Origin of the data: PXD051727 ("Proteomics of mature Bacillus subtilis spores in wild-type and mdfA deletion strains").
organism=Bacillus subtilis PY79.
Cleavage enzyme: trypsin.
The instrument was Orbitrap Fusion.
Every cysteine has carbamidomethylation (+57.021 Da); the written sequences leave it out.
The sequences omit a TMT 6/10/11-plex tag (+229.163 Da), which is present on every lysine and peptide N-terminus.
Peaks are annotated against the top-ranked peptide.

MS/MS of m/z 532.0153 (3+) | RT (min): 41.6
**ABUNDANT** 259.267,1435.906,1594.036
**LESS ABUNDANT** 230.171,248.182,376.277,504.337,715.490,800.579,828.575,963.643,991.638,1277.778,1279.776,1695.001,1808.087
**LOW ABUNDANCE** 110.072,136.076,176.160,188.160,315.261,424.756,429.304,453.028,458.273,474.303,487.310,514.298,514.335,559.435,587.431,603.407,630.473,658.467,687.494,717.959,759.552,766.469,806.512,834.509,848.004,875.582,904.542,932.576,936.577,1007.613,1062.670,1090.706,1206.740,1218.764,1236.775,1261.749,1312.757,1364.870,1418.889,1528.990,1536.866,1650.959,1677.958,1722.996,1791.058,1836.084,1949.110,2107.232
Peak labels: 136.076 [immonium Y], 230.171 [intact tag], 376.277 [y1+], 487.310 [y2-NH3+], 504.337 [y2+], 559.435 [a1+], 587.431 [b1+], 603.407 [y3+], 630.473 [a2+], 658.467 [b2+], 687.494 [a3+], 715.490 [b3+], 766.469 [y4+], 800.579 [a4+], 828.575 [b4+], 936.577 [y6+], 963.643 [a5+], 991.638 [b5+], 1007.613 [y7+], 1090.706 [b6+], 1218.764 [b7+], 1594.036 [precursor+]
Peptide: KAGLYVQK (confidence 0.99)
Precursor error: +1.1 ppm | Bond coverage: 7 of 7 | Protein match: Uncharacterized protein YvgK (yvgK, O32207) | Organism: Bacillus subtilis | Measured neutral mass: 1593.024 Da